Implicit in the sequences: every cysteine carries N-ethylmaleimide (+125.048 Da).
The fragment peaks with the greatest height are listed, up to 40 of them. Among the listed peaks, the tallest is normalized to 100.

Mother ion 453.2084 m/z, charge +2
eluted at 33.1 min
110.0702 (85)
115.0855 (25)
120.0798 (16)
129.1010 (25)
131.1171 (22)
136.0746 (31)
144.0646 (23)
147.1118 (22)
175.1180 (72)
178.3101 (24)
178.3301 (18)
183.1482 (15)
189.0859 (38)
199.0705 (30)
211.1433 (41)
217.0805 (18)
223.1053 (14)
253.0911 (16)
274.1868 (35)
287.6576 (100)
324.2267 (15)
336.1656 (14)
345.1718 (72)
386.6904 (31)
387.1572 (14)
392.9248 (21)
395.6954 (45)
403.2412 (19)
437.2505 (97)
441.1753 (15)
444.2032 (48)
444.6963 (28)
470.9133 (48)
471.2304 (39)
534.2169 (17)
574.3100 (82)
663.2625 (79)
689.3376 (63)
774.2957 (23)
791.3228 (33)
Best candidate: DTDHYVR [confident, 99%]
Precursor mass error: -1.8 ppm | Bond coverage: 6 of 6 | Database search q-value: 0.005
Identified fragments: 110.0702 [immonium H], 136.0746 [immonium Y], 175.1180 [y1+], 189.0859 [a2+], 199.0705 [b2-H2O+], 217.0805 [b2+], 253.0911 [internal DH], 274.1868 [y2+], 287.6576 [y4++], 336.1656 [y5-H2O++], 345.1718 [y5++], 386.6904 [y6-H2O++], 395.6954 [y6++], 437.2505 [y3+], 444.2032 [parent-H2O++], 444.6963 [parent-NH3++], 574.3100 [y4+], 689.3376 [y5+]

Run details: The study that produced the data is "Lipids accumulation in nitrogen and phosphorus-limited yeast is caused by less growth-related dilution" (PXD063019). Organisms in this study: Yarrowia lipolytica and Rhodotorula toruloides. Sample conditions: strain: IFO0880; material: cells; method: label-free data-dependent acquisition, Orbitrap Fusion Lumos. Proteolysis: trypsin. Fragmentation method: HCD.